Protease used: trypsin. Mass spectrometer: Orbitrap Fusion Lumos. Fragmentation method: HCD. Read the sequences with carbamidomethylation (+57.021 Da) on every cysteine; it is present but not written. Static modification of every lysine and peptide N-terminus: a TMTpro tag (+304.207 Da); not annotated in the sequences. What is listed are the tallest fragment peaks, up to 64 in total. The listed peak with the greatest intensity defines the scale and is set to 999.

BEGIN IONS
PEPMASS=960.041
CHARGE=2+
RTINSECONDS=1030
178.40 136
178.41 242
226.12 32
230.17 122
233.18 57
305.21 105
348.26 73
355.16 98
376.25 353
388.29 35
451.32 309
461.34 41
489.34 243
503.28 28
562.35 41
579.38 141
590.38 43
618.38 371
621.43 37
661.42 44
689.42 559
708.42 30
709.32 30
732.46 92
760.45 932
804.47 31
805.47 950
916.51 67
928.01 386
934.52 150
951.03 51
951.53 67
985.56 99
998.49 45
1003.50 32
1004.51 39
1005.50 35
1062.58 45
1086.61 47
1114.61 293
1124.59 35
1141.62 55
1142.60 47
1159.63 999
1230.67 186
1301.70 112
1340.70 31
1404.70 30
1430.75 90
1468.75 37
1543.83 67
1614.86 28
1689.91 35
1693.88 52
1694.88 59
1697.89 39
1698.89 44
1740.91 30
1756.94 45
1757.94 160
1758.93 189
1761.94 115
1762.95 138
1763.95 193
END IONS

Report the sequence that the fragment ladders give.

The precursor ion at m/z 960.041 carries charge 2+, so its neutral mass is 1918.067 Da.

y ladder (C-terminus first), start = water + proton (19.018):
y1 451.32: +432.30 = K(+304.21)
y2 579.38: +128.06 = Q
y3 708.42: +129.04 = E
y4 805.47: +97.05 = P
y5 934.52: +129.05 = E
y6 1062.58: +128.06 = Q
y7 1159.63: +97.05 = P
y8 1230.67: +71.04 = A
y9 1301.70: +71.03 = A
y10 1430.75: +129.05 = E
y11 1543.83: +113.08 = L/I
Step from the final y ion to the whole peptide (MH+): 375.24 = A with the terminal +304.21

b fragments, read from the N-terminus, starting with one proton (1.007):
b1 376.25: +375.24 = A with the terminal +304.21
b2 489.34: +113.09 = L/I
b3 618.38: +129.04 = E
b4 689.42: +71.04 = A
b5 760.45: +71.03 = A
b7 985.56: +225.11 = a gap consistent with P + Q
b8 1114.61: +129.05 = E
b10 1340.70: +226.09 = a gap consistent with E + P
b11 1468.75: +128.05 = Q
Difference between MH+ less water and the last b ion: 432.31 = K(+304.21)

Match: AIEAAPQEPEQK, calculated mass 1918.066 Da. The mass differences alone cannot distinguish L from I.

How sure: high
Labelled peaks:
- y1, 451.32
- y2, 579.38
- y3, 708.42
- y4, 805.47
- y5, 934.52
- y6, 1062.58
- y7, 1159.63
- y8, 1230.67
- y9, 1301.70
- y10, 1430.75
- y11, 1543.83
- b1, 376.25
- b2, 489.34
- b3, 618.38
- b4, 689.42
- b5, 760.45
- b7, 985.56
- b8, 1114.61
- b10, 1340.70
- b11, 1468.75
- y2-NH3, 562.35
- y5-H2O, 916.51
- y7-H2O, 1141.62
- y7-NH3, 1142.60
- a1, 348.26
- a2, 461.34
- a3, 590.38
- a4, 661.42
- a5, 732.46
- a8, 1086.61
- precursor-H2O++, 951.03
- precursor-NH3++, 951.53
- int PQ, 226.12
- int PQE, 355.16
- int PQEPEQ, 709.32
- whole tag, 305.21